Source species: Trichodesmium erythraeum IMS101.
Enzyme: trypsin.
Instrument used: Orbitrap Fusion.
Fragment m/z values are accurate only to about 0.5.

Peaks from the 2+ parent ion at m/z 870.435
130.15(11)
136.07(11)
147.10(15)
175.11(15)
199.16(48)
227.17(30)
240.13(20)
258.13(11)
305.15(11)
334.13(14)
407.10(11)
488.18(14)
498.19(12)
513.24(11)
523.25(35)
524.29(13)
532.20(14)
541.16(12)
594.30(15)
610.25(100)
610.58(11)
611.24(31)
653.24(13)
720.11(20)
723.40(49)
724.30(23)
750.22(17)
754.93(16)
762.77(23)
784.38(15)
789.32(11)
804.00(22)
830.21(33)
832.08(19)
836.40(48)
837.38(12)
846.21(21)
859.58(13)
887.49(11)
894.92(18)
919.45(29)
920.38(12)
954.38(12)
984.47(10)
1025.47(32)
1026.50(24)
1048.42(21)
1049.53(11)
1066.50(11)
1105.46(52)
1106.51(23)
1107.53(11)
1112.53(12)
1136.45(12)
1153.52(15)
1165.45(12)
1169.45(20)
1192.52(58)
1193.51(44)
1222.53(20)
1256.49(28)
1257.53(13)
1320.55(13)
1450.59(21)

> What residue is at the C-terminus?
R = arginine.

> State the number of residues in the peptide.
It contains 16 residues.

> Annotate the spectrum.
- y1, 175.11
- y5, 523.25
- y6, 610.25
- y7, 723.40
- y8, 836.40
- y10, 1112.53
- y11, 1169.45
- b2, 227.17
- y2-NH3, 305.15
- a2, 199.16
- y12 or b12-H2O, 1256.49
- y5 iso1, 524.29
- y7 iso1, 724.30
- y8 iso1, 837.38

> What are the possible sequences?
1. LLEQSGEM[+15.9949]LISGGSFR | 99%

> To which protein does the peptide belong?
Single-stranded nucleic acid binding R3H (Tery_3015, Q110A4), residues 349 to 364.

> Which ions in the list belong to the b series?
b2.

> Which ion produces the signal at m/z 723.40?
The ion y7 gives the peak at m/z 723.40; it corresponds to the last 7 residues (ISGGSFR), charge 1+.